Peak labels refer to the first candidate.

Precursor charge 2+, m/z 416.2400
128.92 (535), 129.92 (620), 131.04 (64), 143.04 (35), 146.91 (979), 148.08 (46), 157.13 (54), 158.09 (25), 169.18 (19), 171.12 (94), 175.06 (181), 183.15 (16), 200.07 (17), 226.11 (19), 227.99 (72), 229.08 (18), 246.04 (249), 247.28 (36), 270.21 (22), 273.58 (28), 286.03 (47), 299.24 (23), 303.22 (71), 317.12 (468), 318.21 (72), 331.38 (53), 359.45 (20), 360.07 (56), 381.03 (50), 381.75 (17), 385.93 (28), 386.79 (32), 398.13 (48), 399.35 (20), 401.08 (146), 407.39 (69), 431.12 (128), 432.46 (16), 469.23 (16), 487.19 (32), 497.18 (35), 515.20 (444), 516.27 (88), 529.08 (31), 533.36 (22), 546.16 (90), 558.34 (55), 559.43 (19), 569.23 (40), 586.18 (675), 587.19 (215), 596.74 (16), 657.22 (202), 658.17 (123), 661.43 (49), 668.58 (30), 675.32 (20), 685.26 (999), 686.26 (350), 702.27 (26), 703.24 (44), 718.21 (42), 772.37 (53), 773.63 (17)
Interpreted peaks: 146.91 = y1 +K, 246.04 = y2 +V, 317.12 = y3 +A, 675.32 = y7, 515.20 = b5, 586.18 = b6 +A, 685.26 = b7 +V, 497.18 = b5-H2O, 569.23 = b6-NH3, 128.92 = a1, 200.07 = a2, 487.19 = a5, 657.22 = y7-H2O or a7, 516.27 = b5+i, 686.26 = b7+i
Plausible peptides:
* RAASEAVK (confidence 99%)
Modifications: none | Molecular formula: C34H62N12O12 | Calculated monoisotopic mass: 830.4610 Da | Error: +5.3 ppm | Protein match: Small ribosomal subunit protein uS2 (rpsB, P0A7V2) | Location: 74-81 | Precursor neutral mass: 830.465 Da | Order not shown by the fragments: A2-E5

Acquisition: Taxon: Escherichia coli. Experimental condition: material: cells. The proteins were cleaved with trypsin. Instrument: LTQ Orbitrap Elite; fragmentation: CID. Low-resolution MS/MS; allow 0.5 m/z on fragment masses.